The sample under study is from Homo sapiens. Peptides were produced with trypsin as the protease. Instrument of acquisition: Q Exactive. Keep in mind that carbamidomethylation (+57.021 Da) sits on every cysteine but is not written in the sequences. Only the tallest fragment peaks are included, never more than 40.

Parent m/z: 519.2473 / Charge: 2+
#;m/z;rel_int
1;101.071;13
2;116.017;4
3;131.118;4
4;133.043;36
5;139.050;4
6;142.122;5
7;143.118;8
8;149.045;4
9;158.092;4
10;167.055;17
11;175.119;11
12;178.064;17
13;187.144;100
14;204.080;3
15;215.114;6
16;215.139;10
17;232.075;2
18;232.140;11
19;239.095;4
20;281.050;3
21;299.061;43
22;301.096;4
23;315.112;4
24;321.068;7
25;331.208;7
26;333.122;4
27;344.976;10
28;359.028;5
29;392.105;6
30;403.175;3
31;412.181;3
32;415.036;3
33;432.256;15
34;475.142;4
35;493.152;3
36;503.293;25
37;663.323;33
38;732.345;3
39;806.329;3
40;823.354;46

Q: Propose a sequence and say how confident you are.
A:
- TLCCATVGR [high, 99%]

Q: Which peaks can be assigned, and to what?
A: 133.043 [Imm-C(cam)], 158.092 [y1-NH3], 175.119 [y1], 187.144 [a2], 204.080 [int(CA-CO)], 215.114 [y2-NH3], 215.139 [b2], 232.075 [int(CA)], 232.140 [y2], 315.112 [int(CAT-H2O)], 321.068 [int(CC)], 331.208 [y3], 333.122 [int(CAT)], 392.105 [int(CCA)], 403.175 [y7-H2O²⁺], 412.181 [y7²⁺], 432.256 [y4], 493.152 [int(CCAT)], 503.293 [y5], 663.323 [y6], 806.329 [y7-NH3], 823.354 [y7]

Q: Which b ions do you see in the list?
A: b2.

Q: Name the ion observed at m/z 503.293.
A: The m/z 503.293 peak is y5, meaning the last 5 residues (ATVGR), charge 1+.

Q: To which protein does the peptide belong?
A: Fibrillin-1 (FBN1, P35555), residues 207 to 215.